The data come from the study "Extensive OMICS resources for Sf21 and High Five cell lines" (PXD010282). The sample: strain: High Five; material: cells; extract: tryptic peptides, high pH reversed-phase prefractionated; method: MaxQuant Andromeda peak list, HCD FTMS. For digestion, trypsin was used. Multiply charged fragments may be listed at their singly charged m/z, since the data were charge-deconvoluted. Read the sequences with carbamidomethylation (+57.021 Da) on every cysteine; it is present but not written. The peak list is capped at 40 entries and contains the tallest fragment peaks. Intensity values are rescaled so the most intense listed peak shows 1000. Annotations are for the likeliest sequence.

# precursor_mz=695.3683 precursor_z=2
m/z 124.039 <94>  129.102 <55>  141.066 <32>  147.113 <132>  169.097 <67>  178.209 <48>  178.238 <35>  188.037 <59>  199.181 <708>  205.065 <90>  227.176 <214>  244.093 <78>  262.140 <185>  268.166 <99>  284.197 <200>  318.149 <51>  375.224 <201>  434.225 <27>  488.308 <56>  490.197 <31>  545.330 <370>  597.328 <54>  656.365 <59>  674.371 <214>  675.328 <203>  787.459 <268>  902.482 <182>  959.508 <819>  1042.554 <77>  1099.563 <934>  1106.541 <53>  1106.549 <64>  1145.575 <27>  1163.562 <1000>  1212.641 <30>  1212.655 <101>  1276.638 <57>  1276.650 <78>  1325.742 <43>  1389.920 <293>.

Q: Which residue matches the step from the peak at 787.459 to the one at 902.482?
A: The difference is 115.023, which corresponds to aspartate (D), residue mass 115.027.

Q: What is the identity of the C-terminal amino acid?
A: K, lysine.

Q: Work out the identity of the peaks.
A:
m/z 147.113: y(1)
m/z 262.140: y(2)
m/z 375.224: y(3)
m/z 488.308: y(4)
m/z 545.330: y(5)
m/z 674.371: y(6)
m/z 787.459: y(7)
m/z 902.482: y(8)
m/z 959.508: y(9)
m/z 1106.541: y(10)
m/z 1163.562: y(11)
m/z 1276.650: y(12)
m/z 227.176: b(2)
m/z 284.197: b(3)
m/z 129.102: y(1)-H2O
m/z 656.365: y(6)-H2O
m/z 1099.563: y(11)-CH4SO
m/z 1212.641: y(12)-CH4SO
m/z 199.181: a(2)
m/z 205.065: internal-GM[+15.9949]
m/z 318.149: internal-LGM[+15.9949]

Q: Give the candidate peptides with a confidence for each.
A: LLGM[+15.9949]GDIEGLLDK
Est. probability: 0.99

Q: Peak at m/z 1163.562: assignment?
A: m/z 1163.562: y(11), the last 11 residues (GMGDIEGLLDK), charge 1+.

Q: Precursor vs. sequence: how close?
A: Calc. m/z 695.3683, error -0.1 ppm.